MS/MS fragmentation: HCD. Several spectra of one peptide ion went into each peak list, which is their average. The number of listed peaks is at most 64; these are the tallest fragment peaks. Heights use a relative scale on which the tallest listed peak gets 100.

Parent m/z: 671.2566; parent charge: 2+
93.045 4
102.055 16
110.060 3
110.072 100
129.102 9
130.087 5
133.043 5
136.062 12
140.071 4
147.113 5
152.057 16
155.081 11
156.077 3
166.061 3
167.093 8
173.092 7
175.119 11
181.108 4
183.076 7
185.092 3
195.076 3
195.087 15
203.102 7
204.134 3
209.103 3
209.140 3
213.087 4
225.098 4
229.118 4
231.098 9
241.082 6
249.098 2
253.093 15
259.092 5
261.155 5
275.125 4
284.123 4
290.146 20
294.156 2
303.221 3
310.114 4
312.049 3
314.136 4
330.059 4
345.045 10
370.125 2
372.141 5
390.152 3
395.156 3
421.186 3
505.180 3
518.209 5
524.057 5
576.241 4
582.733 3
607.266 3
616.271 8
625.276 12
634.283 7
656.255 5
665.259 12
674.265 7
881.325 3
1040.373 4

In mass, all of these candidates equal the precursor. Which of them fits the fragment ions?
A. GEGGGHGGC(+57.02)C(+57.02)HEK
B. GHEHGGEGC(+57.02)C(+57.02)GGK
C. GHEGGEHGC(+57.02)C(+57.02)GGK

B
Matches among the b and y ions: 1 for A, 7 for B and 5 for C.

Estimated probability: 99%
Annotation: 147.113 = y1, 204.134 = y2, 261.155 = y3, 421.186 = y4, 881.325 = y9, 195.087 = b2, 518.209 = b5, 129.102 = y1-H2O, 130.087 = y1-NH3, 167.093 = a2, 102.055 = immonium E, 110.072 = immonium H, 133.043 = immonium C(cam)